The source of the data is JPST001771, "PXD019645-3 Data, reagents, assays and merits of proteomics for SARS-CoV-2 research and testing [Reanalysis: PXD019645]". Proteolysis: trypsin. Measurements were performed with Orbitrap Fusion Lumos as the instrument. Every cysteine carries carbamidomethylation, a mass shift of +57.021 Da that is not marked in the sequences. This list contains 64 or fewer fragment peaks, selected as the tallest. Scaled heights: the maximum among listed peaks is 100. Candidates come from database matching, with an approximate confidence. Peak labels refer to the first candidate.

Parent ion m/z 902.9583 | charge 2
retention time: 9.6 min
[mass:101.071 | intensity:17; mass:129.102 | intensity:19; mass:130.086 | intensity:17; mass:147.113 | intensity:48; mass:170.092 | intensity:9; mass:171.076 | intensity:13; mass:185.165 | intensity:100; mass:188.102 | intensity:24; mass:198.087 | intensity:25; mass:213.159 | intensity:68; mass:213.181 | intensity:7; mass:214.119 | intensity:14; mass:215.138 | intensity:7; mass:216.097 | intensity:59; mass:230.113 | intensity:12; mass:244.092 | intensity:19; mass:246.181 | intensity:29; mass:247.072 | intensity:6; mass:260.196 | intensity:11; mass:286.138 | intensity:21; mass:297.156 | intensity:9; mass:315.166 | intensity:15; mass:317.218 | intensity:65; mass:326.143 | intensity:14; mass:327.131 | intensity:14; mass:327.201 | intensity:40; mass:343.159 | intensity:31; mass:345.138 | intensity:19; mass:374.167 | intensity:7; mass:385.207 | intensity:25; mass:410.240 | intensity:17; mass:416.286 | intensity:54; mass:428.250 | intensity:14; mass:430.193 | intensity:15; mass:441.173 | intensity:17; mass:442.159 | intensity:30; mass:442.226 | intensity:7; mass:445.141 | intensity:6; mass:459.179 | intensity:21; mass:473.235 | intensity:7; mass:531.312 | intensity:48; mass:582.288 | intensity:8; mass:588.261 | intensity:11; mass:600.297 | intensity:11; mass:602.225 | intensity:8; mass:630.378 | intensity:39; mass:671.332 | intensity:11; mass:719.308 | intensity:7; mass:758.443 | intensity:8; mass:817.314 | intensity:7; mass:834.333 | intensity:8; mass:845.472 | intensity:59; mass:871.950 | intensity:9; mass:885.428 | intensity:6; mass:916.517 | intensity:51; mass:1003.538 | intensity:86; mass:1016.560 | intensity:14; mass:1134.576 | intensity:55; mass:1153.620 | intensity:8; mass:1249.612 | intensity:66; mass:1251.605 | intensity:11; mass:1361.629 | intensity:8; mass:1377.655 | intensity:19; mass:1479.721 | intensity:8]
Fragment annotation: y1 +K at 147.113; y2 +V at 246.181; y3 +A at 317.218; y4 +V at 416.286; y5 +D at 531.312; y6 +V at 630.378; y7 +Q at 758.443; y8 +S at 845.472; y9 +A at 916.517; y10 +S at 1003.538; y11 +M at 1134.576; y12 +D at 1249.612; y13 +Q at 1377.655; b2 +LV at 213.159; b3 +N at 327.201; b4 +T at 428.250; b6 +QD at 671.332; y1-18 at 129.102; y1-17 at 130.086; b4-18 at 410.240; a2 at 185.165; int NT-28 at 188.102; int NT-18 at 198.087; int VN at 214.119; int NT at 216.097; int TQ at 230.113; int QD at 244.092; int DM at 247.072; int DVA at 286.138; int VNT-18 at 297.156; int VNT at 315.166; int TQD-18 at 327.131; int QVD at 343.159; int TQD at 345.138; int SASQ at 374.167; int VDVA at 385.207; int SQVD at 430.193; int QVDV at 442.226; int NTQD at 459.179; imm. Q at 101.071
Likeliest peptide: LVNTQDMSASQVDVAVK (0.99)
Modifications: none | Formula: C75H129N21O28S | Cleavages seen: 15 of 16 | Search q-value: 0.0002 | Neutral mass: 1803.902 Da